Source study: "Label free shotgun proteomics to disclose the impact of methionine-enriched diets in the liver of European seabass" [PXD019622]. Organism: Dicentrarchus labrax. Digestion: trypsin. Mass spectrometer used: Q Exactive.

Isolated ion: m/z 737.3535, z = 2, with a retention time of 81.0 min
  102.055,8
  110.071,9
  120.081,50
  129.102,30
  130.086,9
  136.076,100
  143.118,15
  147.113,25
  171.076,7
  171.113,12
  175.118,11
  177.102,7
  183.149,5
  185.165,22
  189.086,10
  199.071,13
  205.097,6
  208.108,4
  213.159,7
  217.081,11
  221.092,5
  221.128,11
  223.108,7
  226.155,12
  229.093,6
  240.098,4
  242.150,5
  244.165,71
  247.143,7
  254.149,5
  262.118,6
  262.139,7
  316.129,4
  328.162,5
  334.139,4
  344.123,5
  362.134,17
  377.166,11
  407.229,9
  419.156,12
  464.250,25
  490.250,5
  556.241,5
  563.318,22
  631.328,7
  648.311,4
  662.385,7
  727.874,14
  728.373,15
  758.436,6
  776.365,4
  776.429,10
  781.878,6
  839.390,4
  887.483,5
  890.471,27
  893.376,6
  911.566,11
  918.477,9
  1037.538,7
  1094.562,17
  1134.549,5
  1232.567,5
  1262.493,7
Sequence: ESYGFNNVVGYPK
Chance of being right: 99%
Theoretical neutral mass: 1472.6936 Da
Backbone bonds with an ion: 11 of 12
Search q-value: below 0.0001
From protein: Dimethylglycine dehydrogenase, mitochondrial (dmgdh, A0A8C4DC00)
Location: 452-464
Order taken from the database: E1-S2
Peak labels: a1 at 102.055 | immonium F at 120.081 | y1-H2O at 129.102 | y1-NH3 at 130.086 | immonium Y at 136.076 | y1 at 147.113 | int(GF-CO) at 177.102 | a2 at 189.086 | b2-H2O at 199.071 | int(GF) at 205.097 | b2 at 217.081 | int(YG) at 221.092 | y2-H2O at 226.155 | int(NN) at 229.093 | y2 at 244.165 | int(FN) at 262.118 | int(NNV) at 328.162 | b3-H2O at 362.134 | y3 at 407.229 | b4-H2O at 419.156 | y4 at 464.250 | y5 at 563.318 | y6 at 662.385 | y7 at 776.429 | y8 at 890.471 | b8-H2O at 893.376 | y9 at 1037.538 | y10 at 1094.562